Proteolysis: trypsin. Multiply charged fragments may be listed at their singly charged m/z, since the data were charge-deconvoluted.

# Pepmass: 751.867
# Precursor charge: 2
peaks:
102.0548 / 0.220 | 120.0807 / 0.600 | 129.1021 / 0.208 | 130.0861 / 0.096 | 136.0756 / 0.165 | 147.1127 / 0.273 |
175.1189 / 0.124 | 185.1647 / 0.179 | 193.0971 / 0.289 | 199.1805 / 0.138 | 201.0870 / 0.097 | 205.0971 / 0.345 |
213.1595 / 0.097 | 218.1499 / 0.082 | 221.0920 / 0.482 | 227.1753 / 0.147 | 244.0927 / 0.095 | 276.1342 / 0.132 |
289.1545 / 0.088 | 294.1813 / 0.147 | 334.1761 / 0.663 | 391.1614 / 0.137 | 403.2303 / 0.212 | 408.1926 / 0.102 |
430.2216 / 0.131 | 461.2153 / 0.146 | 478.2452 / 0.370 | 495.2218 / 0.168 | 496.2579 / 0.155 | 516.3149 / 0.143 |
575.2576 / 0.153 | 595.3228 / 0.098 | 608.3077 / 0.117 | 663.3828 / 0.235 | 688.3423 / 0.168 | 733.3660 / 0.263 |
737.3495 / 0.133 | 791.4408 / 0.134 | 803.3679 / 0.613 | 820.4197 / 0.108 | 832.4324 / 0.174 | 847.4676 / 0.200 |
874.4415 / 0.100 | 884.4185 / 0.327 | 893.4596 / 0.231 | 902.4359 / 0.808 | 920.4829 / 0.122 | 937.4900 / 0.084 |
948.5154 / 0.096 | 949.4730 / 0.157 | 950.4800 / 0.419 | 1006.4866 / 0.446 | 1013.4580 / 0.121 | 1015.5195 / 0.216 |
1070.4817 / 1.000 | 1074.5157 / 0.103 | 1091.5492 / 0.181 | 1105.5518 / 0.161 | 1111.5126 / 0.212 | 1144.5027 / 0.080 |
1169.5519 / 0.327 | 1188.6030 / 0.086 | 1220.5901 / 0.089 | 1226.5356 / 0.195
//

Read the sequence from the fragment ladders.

From precursor m/z 751.867 and charge 2+, the neutral mass comes to 1501.719 Da.

Here is the y series, read from the C-terminus and starting from water plus a proton (19.018):
y1 147.1127: +128.0949 = K
y? 495.2218: +348.1091 = a gap (residues unknown)
y? 608.3077: +113.0859 = L/I
y? 737.3495: +129.0418 = E
y? 884.4185: +147.0690 = F
y? 1013.4580: +129.0395 = E
y? 1070.4817: +57.0237 = G
y? 1169.5519: +99.0702 = V
Mass difference, last y ion to MH+: 333.17 = a gap (residues unknown)

b series, N-terminal residue first, counted from a proton (1.007):
b2 221.0920: +220.0847 = possibly G + Y
b3 334.1761: +113.0841 = L/I

So far the sequence reads <220.0847>LVGEFEL<348.1091>K, with masses in place of the unread parts. Mass does not tell L from I, so L stands for either.

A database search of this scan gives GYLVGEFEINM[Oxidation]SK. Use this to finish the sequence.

GY weighs 220.085, for the gap of 220.0847.
NM[Oxidation]S weighs 348.110, for the gap of 348.1091.
The peptide's calculated mass is 1501.712 Da.

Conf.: 90%
Assigned peaks: 147.11 y(1) | 495.22 y(4) | 608.31 y(5) | 737.35 y(6) | 884.42 y(7) | 1013.46 y(8) | 1070.48 y(9) | 1169.55 y(10) | 221.09 b(2) | 334.18 b(3) | 129.10 y(1)-H2O | 130.09 y(1)-NH3 | 820.42 y(7)-CH4SO | 1006.49 y(9)-CH4SO | 1105.55 y(10)-CH4SO | 193.10 a(2) | 102.05 E immonium | 120.08 F immonium | 136.08 Y immonium